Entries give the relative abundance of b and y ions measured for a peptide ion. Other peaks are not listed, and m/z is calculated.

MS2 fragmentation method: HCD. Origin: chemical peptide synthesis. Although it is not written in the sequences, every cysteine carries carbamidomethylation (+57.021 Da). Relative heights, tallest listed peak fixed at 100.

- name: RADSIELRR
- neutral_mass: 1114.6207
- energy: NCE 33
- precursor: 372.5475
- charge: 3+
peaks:
166.114 [3.0] (y2(2+))
175.119 [100.0] (y1)
222.656 [88.0] (y3(2+))
228.146 [7.0] (b2)
287.177 [4.0] (y4(2+))
331.220 [7.0] (y2)
343.172 [62.0] (b3)
343.719 [4.0] (y5(2+))
387.235 [56.0] (y6(2+))
430.204 [79.0] (b4)
444.304 [5.0] (y3)
444.749 [13.0] (y7(2+))
471.262 [10.0] (b8(2+))
480.267 [53.0] (y8(2+))
543.289 [22.0] (b5)
573.347 [10.0] (y4)
672.331 [34.0] (b6)
785.415 [7.0] (b7)
//

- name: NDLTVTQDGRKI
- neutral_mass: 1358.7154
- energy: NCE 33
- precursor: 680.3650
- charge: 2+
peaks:
230.077 [64.0] (b2)
260.197 [3.0] (y2)
343.161 [40.0] (b3)
409.230 [5.0] (y7(2+))
444.209 [21.0] (b4)
458.764 [4.0] (y8(2+))
473.319 [28.0] (y4)
509.288 [11.0] (y9(2+))
543.277 [2.0] (b5)
565.830 [13.0] (y10(2+))
588.346 [17.0] (y5)
614.818 [2.0] (b11(2+))
623.344 [5.0] (y11(2+))
644.325 [1.0] (b6)
716.405 [23.0] (y6)
817.453 [100.0] (y7)
916.521 [60.0] (y8)
1017.569 [77.0] (y9)
1100.533 [2.0] (b10)
1130.653 [12.0] (y10)
1245.680 [1.0] (y11)
//

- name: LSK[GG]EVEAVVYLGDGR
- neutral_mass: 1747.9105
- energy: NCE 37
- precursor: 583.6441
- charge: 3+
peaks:
175.119 [17.0] (y1)
201.123 [5.0] (b2)
232.140 [85.0] (y2)
347.167 [6.0] (y3)
400.711 [2.0] (b6(2+))
404.189 [64.0] (y4)
436.230 [4.0] (b7(2+))
443.261 [4.0] (b3)
517.273 [60.0] (y5)
572.304 [7.0] (b4)
671.372 [14.0] (b5)
680.336 [100.0] (y6)
779.405 [53.0] (y7)
800.415 [12.0] (b6)
871.452 [34.0] (b7)
878.473 [6.0] (y8)
949.510 [4.0] (y9)
970.520 [19.0] (b8)
1069.589 [4.0] (b9)
//

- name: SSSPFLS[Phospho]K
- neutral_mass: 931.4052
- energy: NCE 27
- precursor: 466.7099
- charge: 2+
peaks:
147.113 [58.0] (y1)
175.071 [67.0] (b2)
314.111 [9.0] (y2)
336.162 [11.0] (y5(2+))
379.678 [7.0] (y6(2+))
574.264 [9.0] (y4)
619.309 [7.0] (b6)
671.316 [100.0] (y5)
758.348 [57.0] (y6)
845.380 [9.0] (y7)
//

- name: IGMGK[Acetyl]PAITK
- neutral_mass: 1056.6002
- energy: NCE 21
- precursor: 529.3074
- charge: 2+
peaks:
147.113 [12.0] (y1)
171.113 [15.0] (b2)
248.160 [40.0] (y2)
302.153 [9.0] (b3)
359.175 [7.0] (b4)
361.245 [7.0] (y3)
378.734 [4.0] (y7(2+))
444.255 [100.0] (y8(2+))
472.765 [32.0] (y9(2+))
697.370 [8.0] (b7)
699.440 [9.0] (y6)
756.461 [67.0] (y7)
810.454 [35.0] (b8)
887.502 [20.0] (y8)
911.502 [8.0] (b9)
944.523 [50.0] (y9)
//

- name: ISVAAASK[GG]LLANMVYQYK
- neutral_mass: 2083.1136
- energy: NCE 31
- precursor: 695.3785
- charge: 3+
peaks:
147.113 [15.0] (y1)
201.123 [58.0] (b2)
300.192 [17.0] (b3)
301.153 [4.0] (y4(2+))
310.176 [38.0] (y2)
371.229 [16.0] (b4)
416.207 [4.0] (y6(2+))
438.235 [26.0] (y3)
442.266 [6.0] (b5)
478.282 [3.0] (b9(2+))
513.303 [9.0] (b6)
600.335 [5.0] (b7)
601.298 [78.0] (y4)
700.366 [49.0] (y5)
742.900 [14.0] (y11(2+))
786.416 [34.0] (y12(2+))
821.935 [23.0] (y13(2+))
831.407 [35.0] (y6)
842.473 [15.0] (b8)
857.453 [37.0] (y14(2+))
892.972 [46.0] (y15(2+))
942.506 [28.0] (y16(2+))
945.450 [68.0] (y7)
955.557 [19.0] (b9)
986.022 [28.0] (y17(2+))
1016.487 [100.0] (y8)
1129.571 [65.0] (y9)
1242.655 [39.0] (y10)
1571.825 [4.0] (y12)
//

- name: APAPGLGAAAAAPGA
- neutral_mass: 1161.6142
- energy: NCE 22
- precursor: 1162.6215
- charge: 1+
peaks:
244.129 [1.0] (y3)
507.293 [2.0] (b6)
564.314 [2.0] (b7)
635.351 [6.0] (b8)
706.388 [9.0] (b9)
777.425 [12.0] (b10)
848.462 [23.0] (b11)
919.500 [100.0] (b12)
923.495 [15.0] (y12)
994.532 [4.0] (y13)
1016.552 [2.0] (b13)
1073.574 [4.0] (b14)
//

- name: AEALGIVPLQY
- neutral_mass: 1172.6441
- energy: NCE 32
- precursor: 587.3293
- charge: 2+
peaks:
182.081 [41.0] (y1)
201.087 [54.0] (b2)
272.124 [72.0] (b3)
310.140 [45.0] (y2)
385.208 [8.0] (b4)
423.224 [7.0] (y3)
442.230 [48.0] (b5)
520.277 [100.0] (y4)
555.314 [38.0] (b6)
619.345 [77.0] (y5)
654.382 [26.0] (b7)
751.435 [7.0] (b8)
864.519 [4.0] (b9)
//

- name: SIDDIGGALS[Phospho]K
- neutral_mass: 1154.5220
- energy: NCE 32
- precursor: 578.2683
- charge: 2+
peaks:
147.113 [61.0] (y1)
201.123 [100.0] (b2)
316.150 [21.0] (b3)
431.177 [33.0] (b4)
612.275 [61.0] (y6)
725.359 [19.0] (y7)
955.413 [63.0] (y9)
//

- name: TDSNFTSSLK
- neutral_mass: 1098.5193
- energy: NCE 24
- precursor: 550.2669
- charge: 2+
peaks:
147.113 [12.0] (y1)
217.082 [75.0] (b2)
260.197 [4.0] (y2)
304.114 [10.0] (b3)
347.229 [7.0] (y3)
418.157 [5.0] (b4)
434.261 [14.0] (y4)
442.230 [6.0] (y8(2+))
499.743 [2.0] (y9(2+))
535.309 [37.0] (y5)
565.225 [6.0] (b5)
682.377 [32.0] (y6)
796.420 [23.0] (y7)
883.452 [100.0] (y8)
998.479 [19.0] (y9)
//

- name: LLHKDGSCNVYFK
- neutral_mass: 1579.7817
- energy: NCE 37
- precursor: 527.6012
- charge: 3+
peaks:
147.113 [83.0] (y1)
227.175 [16.0] (b2)
294.181 [100.0] (y2)
332.692 [1.0] (b6(2+))
364.234 [21.0] (b3)
376.208 [1.0] (b7(2+))
415.697 [3.0] (y6(2+))
456.224 [5.0] (b8(2+))
457.245 [82.0] (y3)
492.329 [3.0] (b4)
513.245 [17.0] (b9(2+))
556.313 [25.0] (y4)
562.779 [6.0] (b10(2+))
607.356 [3.0] (b5)
609.285 [23.0] (y10(2+))
664.378 [4.0] (b6)
670.356 [21.0] (y5)
677.814 [39.0] (y11(2+))
734.356 [4.0] (y12(2+))
751.410 [3.0] (b7)
830.387 [9.0] (y6)
911.440 [4.0] (b8)
917.419 [3.0] (y7)
974.440 [13.0] (y8)
1025.483 [8.0] (b9)
1089.467 [33.0] (y9)
1124.552 [4.0] (b10)
1217.562 [18.0] (y10)
//

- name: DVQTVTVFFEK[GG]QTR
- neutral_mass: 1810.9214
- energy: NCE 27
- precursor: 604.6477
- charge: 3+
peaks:
175.119 [14.0] (y1)
215.103 [61.0] (b2)
276.167 [11.0] (y2)
343.161 [24.0] (b3)
404.225 [25.0] (y3)
444.209 [13.0] (b4)
461.741 [23.0] (y6(2+))
535.275 [55.0] (y7(2+))
584.809 [25.0] (y8(2+))
635.333 [65.0] (y9(2+))
646.363 [39.0] (y4)
684.867 [33.0] (y10(2+))
735.391 [61.0] (y11(2+))
775.406 [48.0] (y5)
799.420 [53.0] (y12(2+))
922.474 [71.0] (y6)
1069.542 [100.0] (y7)
1168.611 [17.0] (y8)
1269.659 [28.0] (y9)
//